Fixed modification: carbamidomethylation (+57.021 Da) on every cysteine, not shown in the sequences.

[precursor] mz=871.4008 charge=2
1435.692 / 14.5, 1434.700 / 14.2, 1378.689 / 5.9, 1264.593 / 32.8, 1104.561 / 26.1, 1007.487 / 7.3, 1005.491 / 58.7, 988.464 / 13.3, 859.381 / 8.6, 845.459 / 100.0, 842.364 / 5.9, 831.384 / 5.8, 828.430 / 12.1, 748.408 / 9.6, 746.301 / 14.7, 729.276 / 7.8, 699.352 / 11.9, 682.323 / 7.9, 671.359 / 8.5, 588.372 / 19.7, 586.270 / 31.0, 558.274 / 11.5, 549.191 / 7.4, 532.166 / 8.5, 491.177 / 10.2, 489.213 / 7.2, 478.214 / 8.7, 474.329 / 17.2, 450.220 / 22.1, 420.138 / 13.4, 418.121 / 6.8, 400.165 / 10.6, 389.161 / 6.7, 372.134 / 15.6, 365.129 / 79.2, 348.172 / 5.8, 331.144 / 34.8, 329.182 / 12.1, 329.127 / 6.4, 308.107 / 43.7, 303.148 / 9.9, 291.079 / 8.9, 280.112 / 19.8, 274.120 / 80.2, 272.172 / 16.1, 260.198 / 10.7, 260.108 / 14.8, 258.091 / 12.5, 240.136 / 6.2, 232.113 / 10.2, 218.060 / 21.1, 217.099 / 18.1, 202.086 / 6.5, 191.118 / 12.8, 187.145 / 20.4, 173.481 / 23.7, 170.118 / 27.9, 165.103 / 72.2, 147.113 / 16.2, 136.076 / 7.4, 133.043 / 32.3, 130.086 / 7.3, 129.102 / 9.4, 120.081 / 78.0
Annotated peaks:
m/z 147.113: y1
m/z 260.198: y2
m/z 474.329: y3
m/z 588.372: y4
m/z 748.408: y5
m/z 845.459: y6
m/z 1005.491: y7
m/z 1104.561: y8
m/z 1264.593: y9
m/z 1434.700: y11
m/z 308.107: b2
m/z 365.129: b3
m/z 478.214: b4
m/z 129.102: y1-H2O
m/z 130.086: y1-NH3
m/z 828.430: y6-NH3
m/z 988.464: y7-NH3
m/z 280.112: a2
m/z 450.220: a4
m/z 218.060: int(CG)
m/z 232.113: int(CV-CO)
m/z 258.091: int(CP)
m/z 260.108: int(CV)
m/z 329.182: int(NK[+86.0368])
m/z 331.144: int(CGL)
m/z 372.134: int(PCN)
m/z 418.121: int(CPC)
m/z 420.138: int(CVC)
m/z 489.213: int(CNK[+86.0368])
m/z 491.177: int(CGLC)
m/z 532.166: int(CPCN)
m/z 586.270: int(PCNK[+86.0368])
m/z 699.352: int(PCNK[+86.0368]L)
m/z 120.081: F immonium
m/z 133.043: C(cam) immonium
m/z 1435.692: y11 13C
Peptide candidates:
  FCGLCVCPCNK[+86.0368]LK | probable
Modifications: hydroxyisobutyrylation on K11 | Calculated monoisotopic mass: 1740.7820 Da | Intensity explained: 67% | Backbone bonds with an ion: 11 of 12 | Species: Mus musculus | Measured neutral mass: 1740.787 Da | Residues whose order the peaks leave open: F1-C2

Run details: Taxon: Mus musculus. The protease here was trypsin. Instrument: Q Exactive Plus; fragmentation: HCD.